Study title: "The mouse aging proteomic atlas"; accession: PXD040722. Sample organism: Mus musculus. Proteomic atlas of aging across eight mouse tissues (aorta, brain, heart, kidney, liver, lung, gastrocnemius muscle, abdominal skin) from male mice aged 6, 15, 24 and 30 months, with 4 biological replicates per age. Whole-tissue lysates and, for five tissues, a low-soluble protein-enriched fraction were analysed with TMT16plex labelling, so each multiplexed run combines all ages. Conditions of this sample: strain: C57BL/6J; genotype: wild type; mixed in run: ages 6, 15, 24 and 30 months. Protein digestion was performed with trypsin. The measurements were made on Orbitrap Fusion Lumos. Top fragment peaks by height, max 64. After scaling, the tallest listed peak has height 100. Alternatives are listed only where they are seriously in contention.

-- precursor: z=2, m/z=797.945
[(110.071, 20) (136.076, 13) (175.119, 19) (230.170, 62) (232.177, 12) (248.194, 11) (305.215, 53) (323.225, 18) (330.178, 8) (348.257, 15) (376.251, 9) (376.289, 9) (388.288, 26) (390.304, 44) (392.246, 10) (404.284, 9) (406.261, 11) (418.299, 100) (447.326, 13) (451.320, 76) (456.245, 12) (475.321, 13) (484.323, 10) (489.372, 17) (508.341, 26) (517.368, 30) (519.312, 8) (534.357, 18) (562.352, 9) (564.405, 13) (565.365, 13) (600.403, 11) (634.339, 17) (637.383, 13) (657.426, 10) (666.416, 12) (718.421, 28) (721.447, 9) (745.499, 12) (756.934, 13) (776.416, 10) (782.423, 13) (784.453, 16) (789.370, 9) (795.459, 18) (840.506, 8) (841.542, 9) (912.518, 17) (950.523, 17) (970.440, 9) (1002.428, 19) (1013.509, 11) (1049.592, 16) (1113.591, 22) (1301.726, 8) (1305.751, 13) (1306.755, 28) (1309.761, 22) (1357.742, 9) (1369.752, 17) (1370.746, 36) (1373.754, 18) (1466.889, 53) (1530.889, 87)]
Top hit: (+304.21)-LVM(+15.99)M(+15.99)FEGK(+304.21) (99%)
Explained intensity: 31%
Cleavages seen: 6 of 7
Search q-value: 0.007
Protein match: Allograft inflammatory factor 1-like (Aif1l, Q9EQX4)
Protein positions: 122-129
Taxon: Mus musculus
Precursor neutral mass: 1593.875 Da
Stretches of unproven order: none
Interpreted peaks:
b1: 418.299
y1: 451.320
cleaved tag: 305.215
a1: 390.304
b2: 517.368
y2: 508.341
y7-64: 1113.591
a2: 489.372
y4: 784.453
y3: 637.383
b3-64: 600.403